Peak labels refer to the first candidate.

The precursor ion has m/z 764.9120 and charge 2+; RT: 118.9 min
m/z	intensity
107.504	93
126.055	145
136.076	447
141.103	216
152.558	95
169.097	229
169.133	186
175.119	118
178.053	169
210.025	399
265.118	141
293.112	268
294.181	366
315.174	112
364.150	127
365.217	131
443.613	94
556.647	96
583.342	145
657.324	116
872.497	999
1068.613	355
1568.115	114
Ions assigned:
175.119: y1
872.497: y8
1068.613: y10
583.342: y11++
293.112: b2
364.150: b3
657.324: b6
265.118: a2
141.103: int. AP-CO
169.097: int. AP
294.181: int. PPV
365.217: int. APPV
136.076: immonium Y
Call: YEAPPVPFTPLAAR, strong, 90%
PTMs: none
Formula: C73H109N17O19
Calculated mass: 1527.8086 Da
Mass error: +0.6 ppm
Cleavages seen: 5 of 13
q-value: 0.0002
Precursor neutral mass: 1527.809 Da
Residues the ladder does not order: Y1-E2, P5-V6, P7-A13

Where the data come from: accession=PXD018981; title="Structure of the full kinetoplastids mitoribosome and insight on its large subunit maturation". Species in the dataset: Leishmania tarentolae and Trypanosoma cruzi cruzi. The protein sample was treated with trypsin for digestion. Instrument: Q Exactive.